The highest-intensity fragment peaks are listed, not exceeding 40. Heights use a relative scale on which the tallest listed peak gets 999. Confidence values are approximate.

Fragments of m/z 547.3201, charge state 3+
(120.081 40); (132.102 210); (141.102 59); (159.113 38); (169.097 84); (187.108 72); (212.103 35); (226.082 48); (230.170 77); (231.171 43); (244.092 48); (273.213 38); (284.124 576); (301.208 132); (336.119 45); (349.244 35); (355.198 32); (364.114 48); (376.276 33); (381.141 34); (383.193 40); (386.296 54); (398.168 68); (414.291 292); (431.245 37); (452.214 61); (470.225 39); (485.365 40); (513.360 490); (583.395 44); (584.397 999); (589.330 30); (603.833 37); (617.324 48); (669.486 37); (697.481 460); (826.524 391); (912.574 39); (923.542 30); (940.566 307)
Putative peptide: (+229.16)-AIVAIENPADVSVI
Estimated confidence: very high, 99%
Other candidates: none
Molecular formula: C71[13C]4H127N16[15N]O23
Intensity explained: 90%
Backbone bonds with an ion: 9 of 13
Fragment assignments:
y1: 132.102
int PA-CO: 141.102
int VS-CO: 159.113
int PA: 169.097
int VS: 187.108
int NP: 212.103
int EN-H2O: 226.082
intact tag: 230.170
y2: 231.171
int EN: 244.092
a1: 273.213
int PAD: 284.124
b1: 301.208
int PADV: 383.193
a2: 386.296
int NPAD: 398.168
b2: 414.291
int PADVS: 470.225
a3: 485.365
b3: 513.360
b4: 584.397
a5: 669.486
b5: 697.481
b6: 826.524
a7: 912.574
b7-NH3: 923.542
b7: 940.566

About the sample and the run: Sampled organism(s): Homo sapiens. Recorded for this sample: material: lung tissue; clinical group: never-smoker lung adenocarcinoma without EGFR or ALK alteration; extract: tryptic peptides, high-pH reversed-phase fraction, global proteome; fraction: 10. Peptides were generated by digestion with trypsin. Acquisition details: instrument Q Exactive, fragmentation HCD.